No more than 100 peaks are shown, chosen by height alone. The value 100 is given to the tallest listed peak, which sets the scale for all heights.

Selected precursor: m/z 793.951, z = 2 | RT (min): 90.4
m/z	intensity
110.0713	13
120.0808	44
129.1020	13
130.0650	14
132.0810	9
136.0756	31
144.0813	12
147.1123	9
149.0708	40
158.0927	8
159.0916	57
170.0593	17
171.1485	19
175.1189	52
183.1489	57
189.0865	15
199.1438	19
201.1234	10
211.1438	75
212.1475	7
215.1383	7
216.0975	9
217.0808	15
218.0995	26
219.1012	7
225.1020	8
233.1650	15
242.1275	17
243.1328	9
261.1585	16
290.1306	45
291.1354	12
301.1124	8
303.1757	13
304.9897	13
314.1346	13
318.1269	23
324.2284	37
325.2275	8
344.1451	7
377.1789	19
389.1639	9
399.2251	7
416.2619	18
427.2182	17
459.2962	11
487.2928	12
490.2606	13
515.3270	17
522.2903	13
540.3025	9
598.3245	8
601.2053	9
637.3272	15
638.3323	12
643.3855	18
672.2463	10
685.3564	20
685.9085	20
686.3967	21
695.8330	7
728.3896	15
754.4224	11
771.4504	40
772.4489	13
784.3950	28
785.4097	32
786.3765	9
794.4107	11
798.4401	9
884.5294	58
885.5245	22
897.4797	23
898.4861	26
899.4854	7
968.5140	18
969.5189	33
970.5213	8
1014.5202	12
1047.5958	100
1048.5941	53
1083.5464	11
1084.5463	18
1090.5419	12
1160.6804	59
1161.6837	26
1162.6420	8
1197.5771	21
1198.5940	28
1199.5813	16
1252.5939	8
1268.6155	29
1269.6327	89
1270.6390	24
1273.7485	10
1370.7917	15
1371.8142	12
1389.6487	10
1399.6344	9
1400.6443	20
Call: SEPILYLQQVLQR, secure
Calculated monoisotopic mass: 1585.8828 Da; Matched intensity: 35%; Bonds covered: 11 of 12; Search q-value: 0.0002; Neutral mass: 1585.887 Da
Ion assignments: {"1047.5958": "y8+", "1160.6804": "y9+", "884.5294": "y7+", "1048.5941": "y8+ isotope", "175.1189": "y1+", "771.4504": "y6+", "324.2284": "int(PIL)", "136.0756": "Y immonium", "1161.6837": "y9+ isotope", "685.3564": "b6-H2O+", "685.9085": "y11++", "643.3855": "y5+", "416.2619": "y3+", "515.3270": "y4+", "427.2182": "b4+", "1370.7917": "y11+", "217.0808": "b2+", "189.0865": "a2+", "303.1757": "y2+", "522.2903": "b5-H2O+", "772.4489": "y6+ isotope", "314.1346": "b3+", "487.2928": "int(PILY)", "754.4224": "y6-NH3+", "1273.7485": "y10+", "540.3025": "b5+", "798.4401": "b7-H2O+", "158.0927": "y1-NH3+", "399.2251": "a4+"}

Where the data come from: Digestion enzyme: trypsin. Spectra from Q Exactive HF-X, fragmentation method HCD.